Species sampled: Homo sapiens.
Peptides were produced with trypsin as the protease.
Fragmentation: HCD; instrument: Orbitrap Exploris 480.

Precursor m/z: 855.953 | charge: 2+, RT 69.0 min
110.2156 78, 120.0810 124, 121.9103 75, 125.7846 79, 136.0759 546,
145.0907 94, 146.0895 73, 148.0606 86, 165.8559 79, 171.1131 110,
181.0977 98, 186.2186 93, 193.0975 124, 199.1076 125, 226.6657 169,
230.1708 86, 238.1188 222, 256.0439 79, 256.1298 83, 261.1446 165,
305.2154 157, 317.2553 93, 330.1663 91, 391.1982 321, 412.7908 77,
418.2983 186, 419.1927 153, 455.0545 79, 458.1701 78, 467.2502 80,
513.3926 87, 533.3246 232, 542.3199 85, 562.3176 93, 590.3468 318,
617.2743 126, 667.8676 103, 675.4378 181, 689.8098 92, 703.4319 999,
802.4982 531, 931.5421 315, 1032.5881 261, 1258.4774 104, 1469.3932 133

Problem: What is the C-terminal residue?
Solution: Glutamate (E)

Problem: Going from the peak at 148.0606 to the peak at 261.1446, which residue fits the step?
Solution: Gap: 113.0840 | Match: leucine or isoleucine (L/I) | Residue mass: 113.0841

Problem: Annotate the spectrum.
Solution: y1 at 148.0606 | y2 at 261.1446 | b1 at 418.2983 | b2 at 533.3246 | b3 at 590.3468 | b4 at 703.4319 | b5 at 802.4982 | b6 at 931.5421 | b7 at 1032.5881 | a4 at 675.4378 | internal GL at 171.1131 | internal TP-H2O at 181.0977 | internal TP at 199.1076 | internal PTG-H2O at 238.1188 | internal PTG at 256.1298 | internal VET at 330.1663 | internal PTGY at 419.1927 | Y immonium at 136.0759 | cleaved tag at 305.2154

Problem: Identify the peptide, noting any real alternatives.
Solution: {"[TMTpro]-LDGLVETPTGYIE": "99%"}

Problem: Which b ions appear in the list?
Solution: b1, b2, b3, b4, b5, b6 and b7.

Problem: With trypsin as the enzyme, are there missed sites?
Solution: There are none.